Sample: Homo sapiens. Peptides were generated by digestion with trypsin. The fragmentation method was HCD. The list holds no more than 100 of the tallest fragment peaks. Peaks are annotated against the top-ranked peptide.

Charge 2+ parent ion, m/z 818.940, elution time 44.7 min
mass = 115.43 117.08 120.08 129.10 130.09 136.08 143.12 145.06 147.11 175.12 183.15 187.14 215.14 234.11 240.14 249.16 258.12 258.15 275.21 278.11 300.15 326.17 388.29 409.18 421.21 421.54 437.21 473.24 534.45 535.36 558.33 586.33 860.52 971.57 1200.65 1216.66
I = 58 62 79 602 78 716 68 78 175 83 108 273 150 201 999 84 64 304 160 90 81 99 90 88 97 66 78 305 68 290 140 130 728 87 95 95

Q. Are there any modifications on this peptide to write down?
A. Yes. Reportable: carbamylation on the N-terminus.

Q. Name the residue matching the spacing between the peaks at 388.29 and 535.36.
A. The difference is 147.07, which corresponds to phenylalanine (F), residue mass 147.07.

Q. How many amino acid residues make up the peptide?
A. Residues: 13.

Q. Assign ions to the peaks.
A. y(1) +K (147.11), y(2) +K (275.21), y(3) +L (388.29), y(4) +F (535.36), y(7) +PID (860.52), y(10) +NNQ (1216.66), b(1) +(carb)-T (145.06), b(2) +L (258.15), b(3) +Y (421.21), y(1)-H2O (129.10), y(1)-NH3 (130.09), y(8)-NH3 (971.57), b(2)-H2O (240.14), internal YN (278.11), internal PID (326.17), internal PIDF (473.24), F immonium (120.08), Y immonium (136.08)

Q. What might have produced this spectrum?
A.
1. (carb)-TLYNNQPIDFLKK (confidence 99%)

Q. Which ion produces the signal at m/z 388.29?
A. The annotation at m/z 388.29 is y(3), which stands for the last 3 residues (LKK), charge 1+.

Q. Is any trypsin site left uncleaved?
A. Number missed: 1, directly after K12.

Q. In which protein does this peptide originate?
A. Bleomycin hydrolase (BLMH, Q13867), residues 298 to 310.

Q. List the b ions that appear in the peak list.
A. b1, b2 and b3.